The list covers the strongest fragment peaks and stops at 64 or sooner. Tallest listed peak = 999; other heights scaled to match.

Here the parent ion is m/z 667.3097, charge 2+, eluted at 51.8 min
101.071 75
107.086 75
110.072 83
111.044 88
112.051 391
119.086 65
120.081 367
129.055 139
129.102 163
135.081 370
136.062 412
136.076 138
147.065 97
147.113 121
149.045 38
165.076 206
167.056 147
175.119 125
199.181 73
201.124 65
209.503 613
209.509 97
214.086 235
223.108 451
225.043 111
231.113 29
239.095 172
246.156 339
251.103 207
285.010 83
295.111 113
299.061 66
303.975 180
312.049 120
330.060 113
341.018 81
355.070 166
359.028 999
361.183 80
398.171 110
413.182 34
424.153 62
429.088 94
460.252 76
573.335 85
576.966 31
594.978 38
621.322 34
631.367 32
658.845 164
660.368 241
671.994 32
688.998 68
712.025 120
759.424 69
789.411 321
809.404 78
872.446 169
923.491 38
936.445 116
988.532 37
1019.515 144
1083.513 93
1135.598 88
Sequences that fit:
1. SYFM[+15.9949]ESLVDAR (prob. 99%)
Modifications: oxidation on M4; Chemical formula: C58H88N14O20S; Error: +2.1 ppm; Intensity explained: 32%; Backbone bonds with an ion: 9 of 10; Residues whose order the peaks leave open: S1-Y2
Peak labels: y1 (175.119), y2 (246.156), y3 (361.183), y4 (460.252), y5 (573.335), y6 (660.368), y7 (789.411), y8 (936.445), y9 (1083.513), b2 (251.103), b3 (398.171), y8-64 (872.446), y9-64 (1019.515), a2 (223.108), int FM[+15.9949]E (424.153), immonium F (120.081), immonium Y (136.076)

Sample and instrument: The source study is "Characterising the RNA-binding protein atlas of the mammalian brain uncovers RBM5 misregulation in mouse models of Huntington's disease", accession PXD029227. The sample was prepared from Mus musculus. Conditions of this sample: material: brain hemisphere dissociated cells; genotype: wild type (R6/2 littermate); treatment: not cross-linked; extract: oligo(dT) pull-down of RNA-bound peptides; method: Q Exactive HF, C18 nanoLC, DDA. Digestion protease: trypsin. The fragmentation method was HCD.